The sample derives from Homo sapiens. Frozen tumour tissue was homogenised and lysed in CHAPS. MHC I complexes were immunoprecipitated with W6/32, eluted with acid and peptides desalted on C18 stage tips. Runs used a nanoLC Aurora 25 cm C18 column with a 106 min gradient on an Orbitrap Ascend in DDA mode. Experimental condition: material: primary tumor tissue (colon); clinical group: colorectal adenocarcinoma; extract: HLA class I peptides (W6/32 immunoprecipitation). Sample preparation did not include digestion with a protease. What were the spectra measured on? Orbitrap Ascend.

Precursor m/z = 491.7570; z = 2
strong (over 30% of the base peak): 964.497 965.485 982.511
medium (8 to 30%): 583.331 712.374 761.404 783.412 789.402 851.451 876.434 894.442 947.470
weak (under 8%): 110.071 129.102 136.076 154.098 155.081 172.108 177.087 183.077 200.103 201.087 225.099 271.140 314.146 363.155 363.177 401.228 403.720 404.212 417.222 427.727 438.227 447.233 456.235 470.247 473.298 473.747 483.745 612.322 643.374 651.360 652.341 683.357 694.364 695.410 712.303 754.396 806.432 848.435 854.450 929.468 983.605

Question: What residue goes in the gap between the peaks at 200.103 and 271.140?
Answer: Here the gap is 71.037, a match for alanine (A) with its residue mass of 71.037.

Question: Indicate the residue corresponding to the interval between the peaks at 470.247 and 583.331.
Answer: The match is leucine or isoleucine (L/I): gap 113.084, residue mass 113.084.

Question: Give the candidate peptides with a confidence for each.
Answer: {"QAAELRHSA": 0.99}

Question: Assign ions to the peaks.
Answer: 110.071 -> Imm-H | 172.108 -> a2 | 177.087 -> y2 | 183.077 -> b2-NH3 | 200.103 -> b2 | 271.140 -> b3 | 314.146 -> y3 | 403.720 -> b7++ | 427.727 -> y8++ | 438.227 -> b8-H2O++ | 447.233 -> b8++ | 470.247 -> y4 | 583.331 -> y5 | 651.360 -> b6-H2O | 652.341 -> b6-NH3 | 694.364 -> y6-H2O | 712.374 -> y6 | 783.412 -> y7 | 789.402 -> b7-NH3 | 806.432 -> b7 | 854.450 -> y8 | 876.434 -> b8-NH3 | 982.511 -> parent